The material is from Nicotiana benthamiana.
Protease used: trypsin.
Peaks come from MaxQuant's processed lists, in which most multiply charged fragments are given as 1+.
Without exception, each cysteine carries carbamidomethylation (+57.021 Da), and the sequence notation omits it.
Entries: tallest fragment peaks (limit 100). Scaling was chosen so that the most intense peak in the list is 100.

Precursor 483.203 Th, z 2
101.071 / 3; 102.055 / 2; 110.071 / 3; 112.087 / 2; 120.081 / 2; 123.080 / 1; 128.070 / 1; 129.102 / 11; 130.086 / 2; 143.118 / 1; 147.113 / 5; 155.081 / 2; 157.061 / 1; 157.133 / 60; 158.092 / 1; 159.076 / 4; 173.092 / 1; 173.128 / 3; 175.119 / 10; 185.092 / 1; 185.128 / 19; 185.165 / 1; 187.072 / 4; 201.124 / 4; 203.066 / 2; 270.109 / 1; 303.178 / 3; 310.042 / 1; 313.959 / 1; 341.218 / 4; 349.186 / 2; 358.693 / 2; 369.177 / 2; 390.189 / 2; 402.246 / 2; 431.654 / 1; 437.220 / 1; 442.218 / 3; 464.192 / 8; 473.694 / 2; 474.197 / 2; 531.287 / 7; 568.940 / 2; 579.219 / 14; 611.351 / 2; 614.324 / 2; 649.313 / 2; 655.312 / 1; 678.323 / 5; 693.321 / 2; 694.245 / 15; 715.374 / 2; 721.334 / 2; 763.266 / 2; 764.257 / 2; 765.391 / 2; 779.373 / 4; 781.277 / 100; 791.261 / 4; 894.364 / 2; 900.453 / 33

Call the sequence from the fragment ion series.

Taking the precursor at m/z 483.203 with its charge of 2+, we get a neutral mass of 964.391 Da.

y ladder (C-terminus first), start = water + proton (19.018):
y1 175.119: +156.101 = R
y3 464.192: +289.073 = tentatively C(+57.02) + E, order unknown
y4 579.219: +115.027 = D
y5 694.245: +115.026 = D
y6 781.277: +87.032 = S
y7 894.364: +113.087 = L/I
Taking the last y ion from MH+ leaves 71.03 = A

Putting the steps together: ALSDD{289.073}R. This is not a full sequence. Any L could be I.

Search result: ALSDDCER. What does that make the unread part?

C(+57.02)E accounts for the 289.073 gap (calc. 289.073).
The peptide's calculated mass is 964.392 Da.

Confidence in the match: 99%
What each peak is:
781.277 → y6
157.133 → a2
185.128 → b2
694.245 → y5
579.219 → y4
175.119 → y1
464.192 → y3
201.124 → internal LS
173.128 → internal LS-CO
112.087 → R-NH3 immonium
102.055 → E immonium
474.197 → precursor-H2O^2+
764.257 → y6-NH3
203.066 → internal SD
763.266 → y6-H2O
894.364 → y7
369.177 → b4-H2O
158.092 → y1-NH3